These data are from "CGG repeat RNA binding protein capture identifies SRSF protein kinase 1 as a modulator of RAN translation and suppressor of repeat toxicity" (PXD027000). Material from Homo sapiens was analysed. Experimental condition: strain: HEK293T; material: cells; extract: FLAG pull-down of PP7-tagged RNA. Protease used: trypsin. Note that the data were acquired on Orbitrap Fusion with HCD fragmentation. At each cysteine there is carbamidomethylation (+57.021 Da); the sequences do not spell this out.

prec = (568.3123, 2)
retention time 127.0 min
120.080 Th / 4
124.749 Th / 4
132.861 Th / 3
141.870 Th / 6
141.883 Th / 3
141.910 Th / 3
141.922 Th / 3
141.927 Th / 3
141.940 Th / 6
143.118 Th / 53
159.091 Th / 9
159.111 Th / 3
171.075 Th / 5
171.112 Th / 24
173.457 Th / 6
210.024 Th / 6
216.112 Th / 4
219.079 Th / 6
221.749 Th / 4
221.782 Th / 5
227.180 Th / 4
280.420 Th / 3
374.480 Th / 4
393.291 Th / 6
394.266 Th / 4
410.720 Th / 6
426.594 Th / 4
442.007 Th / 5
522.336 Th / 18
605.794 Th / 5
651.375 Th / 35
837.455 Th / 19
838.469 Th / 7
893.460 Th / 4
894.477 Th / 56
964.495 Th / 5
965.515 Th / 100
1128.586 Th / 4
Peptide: AVAGWEEVLR(+6) (confidence 99%)
Chemical formula: C45[13C]6H80N14O15; Theoretical neutral mass: 1134.6129 Da; Error: -2.5 ppm; Stretches of unproven order: A1-V2, V8-R10
Fragment ions: a2 at 143.118, imm(W) at 159.091, b2 at 171.112, y3 at 393.291, y6-NH3++ at 410.720, y4 at 522.336, y5 at 651.375, y6 at 837.455, y7 at 894.477, y8 at 965.515